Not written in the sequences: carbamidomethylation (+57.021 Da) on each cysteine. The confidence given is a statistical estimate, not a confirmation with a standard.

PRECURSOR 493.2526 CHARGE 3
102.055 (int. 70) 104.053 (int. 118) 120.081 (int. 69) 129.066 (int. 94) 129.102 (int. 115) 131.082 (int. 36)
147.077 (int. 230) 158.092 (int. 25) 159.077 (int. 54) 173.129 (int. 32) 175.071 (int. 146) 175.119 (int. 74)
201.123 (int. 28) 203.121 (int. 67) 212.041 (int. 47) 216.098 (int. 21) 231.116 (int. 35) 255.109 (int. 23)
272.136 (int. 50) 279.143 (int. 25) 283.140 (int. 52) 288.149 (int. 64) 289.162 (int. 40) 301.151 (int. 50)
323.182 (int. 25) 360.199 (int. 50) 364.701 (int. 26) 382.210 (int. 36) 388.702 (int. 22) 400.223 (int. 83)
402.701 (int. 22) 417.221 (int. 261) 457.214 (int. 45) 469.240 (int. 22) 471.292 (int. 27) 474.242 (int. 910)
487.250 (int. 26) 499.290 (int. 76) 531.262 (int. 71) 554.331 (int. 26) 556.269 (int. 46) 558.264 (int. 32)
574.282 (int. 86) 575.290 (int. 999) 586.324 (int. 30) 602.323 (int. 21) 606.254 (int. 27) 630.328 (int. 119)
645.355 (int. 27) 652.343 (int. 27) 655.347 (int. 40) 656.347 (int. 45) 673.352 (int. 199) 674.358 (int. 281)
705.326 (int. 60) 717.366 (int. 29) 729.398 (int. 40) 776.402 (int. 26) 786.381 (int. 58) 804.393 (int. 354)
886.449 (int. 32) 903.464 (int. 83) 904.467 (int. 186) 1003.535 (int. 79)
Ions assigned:
175.119	y1
289.162	y2
360.199	y3
417.221	y4
474.242	y5
575.290	y6
288.149	y6^2+
674.358	y7
904.467	y9
1003.535	y10
652.343	y13^2+
175.071	b2
574.282	b6
673.352	b7
804.393	b8
402.701	b8^2+
903.464	b9
158.092	y1-17
272.136	y2-17
457.214	y5-17
558.264	y6-17
279.143	y6-18^2+
656.347	y7-18
556.269	b6-18
655.347	b7-18
786.381	b8-18
147.077	a2
645.355	a7
776.402	a8
487.250	p-18^3+
129.066	int(GA)
131.082	int(TG-28)
159.077	int(TG)
173.129	int(VT-28)
201.123	int(VT)
203.121	int(VM-28)
216.098	int(TGG)
231.116	int(VM)
301.151	int(N[Deamidated]GK)
104.053	Imm-M
Proposed peptides:
1) SSN[Deamidated]GKVVMVTGGANR, 95%
Chemical formula: C59H104N20O22S
Share of listed intensity explained: 82%
Bond coverage: 11 of 14
Organism: Trypanosoma cruzi

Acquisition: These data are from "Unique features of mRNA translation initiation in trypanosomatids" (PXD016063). Species listed for the study: Leishmania tarentolae and Trypanosoma cruzi strain CL Brener. Digestion protease: trypsin. Mass spectrometer: Q Exactive.